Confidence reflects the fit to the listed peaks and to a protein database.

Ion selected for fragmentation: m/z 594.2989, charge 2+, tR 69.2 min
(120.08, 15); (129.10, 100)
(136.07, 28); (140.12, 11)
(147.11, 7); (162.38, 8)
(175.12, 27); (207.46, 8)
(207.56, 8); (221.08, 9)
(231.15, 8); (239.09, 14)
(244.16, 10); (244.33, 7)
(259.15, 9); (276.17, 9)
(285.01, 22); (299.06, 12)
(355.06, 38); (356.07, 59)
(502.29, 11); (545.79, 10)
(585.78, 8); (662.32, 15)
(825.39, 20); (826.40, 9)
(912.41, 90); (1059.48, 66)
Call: KFSYC(+57.02)LVDR (confidence 99%)
PTMs: carbamidomethylation on C5
Chemical formula: C53H82N14O15S
Theoretical neutral mass: 1186.5805 Da
Share of listed intensity explained: 47%
Bonds covered: 6 of 8
Precursor neutral mass: 1186.583 Da
Residues whose order the peaks leave open: L6-D8
Peak identities: 175.12 (y1), 502.29 (y4), 662.32 (y5), 825.39 (y6), 912.41 (y7), 1059.48 (y8), 276.17 (b2), 259.15 (b2-NH3), 585.78 (prec-NH3++), 120.08 (imm(F)), 136.07 (imm(Y))

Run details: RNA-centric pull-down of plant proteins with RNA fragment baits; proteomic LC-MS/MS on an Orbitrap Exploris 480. Experimental condition: organism: Nicotiana benthamiana. Digestion was done with trypsin. Instrument: Orbitrap Exploris 480, HCD.